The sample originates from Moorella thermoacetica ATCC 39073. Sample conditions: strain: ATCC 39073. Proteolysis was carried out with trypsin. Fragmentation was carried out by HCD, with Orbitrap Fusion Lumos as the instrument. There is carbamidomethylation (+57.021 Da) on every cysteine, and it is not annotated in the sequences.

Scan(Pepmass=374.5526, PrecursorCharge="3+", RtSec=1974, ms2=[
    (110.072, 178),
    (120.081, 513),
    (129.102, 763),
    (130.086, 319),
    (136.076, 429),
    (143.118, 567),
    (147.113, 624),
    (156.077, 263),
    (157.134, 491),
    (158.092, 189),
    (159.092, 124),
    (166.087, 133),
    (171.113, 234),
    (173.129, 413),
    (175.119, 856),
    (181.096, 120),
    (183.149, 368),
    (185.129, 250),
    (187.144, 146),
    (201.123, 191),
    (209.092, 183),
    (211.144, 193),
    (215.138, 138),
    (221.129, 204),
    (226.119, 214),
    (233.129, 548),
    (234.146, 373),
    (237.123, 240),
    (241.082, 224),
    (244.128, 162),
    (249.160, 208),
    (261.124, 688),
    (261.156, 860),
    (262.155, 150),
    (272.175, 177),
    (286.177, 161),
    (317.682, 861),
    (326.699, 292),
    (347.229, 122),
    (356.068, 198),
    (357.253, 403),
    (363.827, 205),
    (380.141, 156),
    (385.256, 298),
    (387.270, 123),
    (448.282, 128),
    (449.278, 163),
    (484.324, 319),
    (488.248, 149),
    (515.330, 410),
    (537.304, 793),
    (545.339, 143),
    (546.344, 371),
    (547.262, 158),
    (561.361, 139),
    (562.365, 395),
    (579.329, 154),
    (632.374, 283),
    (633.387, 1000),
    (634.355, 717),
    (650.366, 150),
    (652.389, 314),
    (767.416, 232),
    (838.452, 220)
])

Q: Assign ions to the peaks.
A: y1+ +R at 175.119 | y3+ +VI at 387.270 | y4+ +Q at 515.330 | y5+ +H at 652.389 | y5++ at 326.699 | y6+ +D at 767.416 | y7+ +A at 838.452 | b2+ +LG at 171.113 | y1-NH3+ at 158.092 | a2+ at 143.118 | imm H at 110.072

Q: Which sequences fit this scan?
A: LGLADHQVIR (prob. 0.99)